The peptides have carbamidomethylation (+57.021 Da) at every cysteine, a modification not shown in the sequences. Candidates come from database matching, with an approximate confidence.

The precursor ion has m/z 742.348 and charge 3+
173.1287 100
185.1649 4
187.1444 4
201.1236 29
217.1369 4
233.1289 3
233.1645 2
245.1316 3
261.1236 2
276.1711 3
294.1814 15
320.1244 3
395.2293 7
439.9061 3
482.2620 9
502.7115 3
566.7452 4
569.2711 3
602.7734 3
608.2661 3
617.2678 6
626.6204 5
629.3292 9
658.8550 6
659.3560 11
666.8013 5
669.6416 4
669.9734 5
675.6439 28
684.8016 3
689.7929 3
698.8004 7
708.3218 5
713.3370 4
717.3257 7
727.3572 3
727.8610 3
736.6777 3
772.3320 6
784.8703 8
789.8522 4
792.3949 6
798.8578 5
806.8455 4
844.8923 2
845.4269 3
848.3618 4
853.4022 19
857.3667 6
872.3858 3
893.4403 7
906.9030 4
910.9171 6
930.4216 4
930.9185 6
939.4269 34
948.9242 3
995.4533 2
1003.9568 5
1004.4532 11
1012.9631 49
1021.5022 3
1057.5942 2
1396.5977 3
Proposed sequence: SLFGDHDRFEQTYFSTFK
Certainty: 99%
Other contenders: -
PTMs: none
Intensity explained: 79%
Bonds covered: 14 of 17
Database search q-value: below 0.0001
Protein: Acetyl-coenzyme A synthetase (acs, Q7MBA6)
Location: 476-493
Protein's organism: Photorhabdus laumondii
Precursor neutral mass: 2224.022 Da
Explained peaks: 294.1814 y2, 395.2293 y3, 482.2620 y4, 629.3292 y5, 792.3949 y6, 893.4403 y7, 1021.5022 y8, 727.3572 y11^2, 784.8703 y12^2, 853.4022 y13^2, 910.9171 y14^2, 939.4269 y15^2, 626.6204 y15^3, 1012.9631 y16^2, 675.6439 y16^3, 713.3370 y17^3, 201.1236 b2, 772.3320 b7, 602.7734 b10^2, 666.8013 b11^2, 717.3257 b12^2, 798.8578 b13^2, 872.3858 b14^2, 276.1711 y2-H2O, 844.8923 y13-NH3^2, 930.4216 y15-H2O^2, 930.9185 y15-NH3^2, 1003.9568 y16-H2O^2, 708.3218 b12-H2O^2, 789.8522 b13-H2O^2, 906.9030 b15-H2O^2, 173.1287 a2, 736.6777 p-NH3^3, 320.1244 internal-FGD, 727.8610 y11^2 iso1, 1004.4532 y16-H2O^2 iso1

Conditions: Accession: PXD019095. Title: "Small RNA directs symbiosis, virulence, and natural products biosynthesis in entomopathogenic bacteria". Sample origin: Photorhabdus laumondii. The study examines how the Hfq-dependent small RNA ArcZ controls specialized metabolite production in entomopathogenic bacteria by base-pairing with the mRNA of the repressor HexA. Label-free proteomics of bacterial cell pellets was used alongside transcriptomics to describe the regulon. The proteins had been digested by trypsin. Measured on Q Exactive.